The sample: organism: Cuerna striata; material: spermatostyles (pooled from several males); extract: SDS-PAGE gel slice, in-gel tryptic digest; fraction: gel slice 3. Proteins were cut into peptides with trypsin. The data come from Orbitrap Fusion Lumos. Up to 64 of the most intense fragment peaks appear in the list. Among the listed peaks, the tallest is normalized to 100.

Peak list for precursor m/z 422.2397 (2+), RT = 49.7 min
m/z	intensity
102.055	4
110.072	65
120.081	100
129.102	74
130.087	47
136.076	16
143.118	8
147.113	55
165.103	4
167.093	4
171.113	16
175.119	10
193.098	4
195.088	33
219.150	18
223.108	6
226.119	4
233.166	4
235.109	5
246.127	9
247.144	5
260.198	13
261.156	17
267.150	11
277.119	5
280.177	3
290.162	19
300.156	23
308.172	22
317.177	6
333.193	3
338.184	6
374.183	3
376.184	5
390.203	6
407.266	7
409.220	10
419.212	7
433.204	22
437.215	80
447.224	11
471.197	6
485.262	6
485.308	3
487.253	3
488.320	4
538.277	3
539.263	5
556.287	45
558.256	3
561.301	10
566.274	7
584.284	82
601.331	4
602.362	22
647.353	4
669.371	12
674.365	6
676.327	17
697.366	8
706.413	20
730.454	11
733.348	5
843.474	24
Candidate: HGLEFIK
Confidence in the match: near certain
Modified residues: none
Molecular formula: C40H62N10O10
Error: -0.2 ppm
Bonds covered: 6 of 6
Measured neutral mass: 842.465 Da
Order taken from the database: none
Explained peaks: 120.081 -> immonium F, 584.284 -> b5, 437.215 -> b4, 129.102 -> y1-H2O, 110.072 -> immonium H, 147.113 -> y1, 130.087 -> y1-NH3, 556.287 -> a5, 195.088 -> b2, 843.474 -> p, 300.156 -> internal GLE, 308.172 -> b3, 706.413 -> y6, 290.162 -> b3-H2O, 171.113 -> internal GL, 260.198 -> y2, 669.371 -> a6, 447.224 -> internal GLEF, 409.220 -> a4, 143.118 -> internal GL-CO, 697.366 -> b6, 407.266 -> y3, 566.274 -> b5-H2O, 390.203 -> internal LEF, 277.119 -> internal EF, 102.055 -> immonium E, 167.093 -> a2, 280.177 -> a3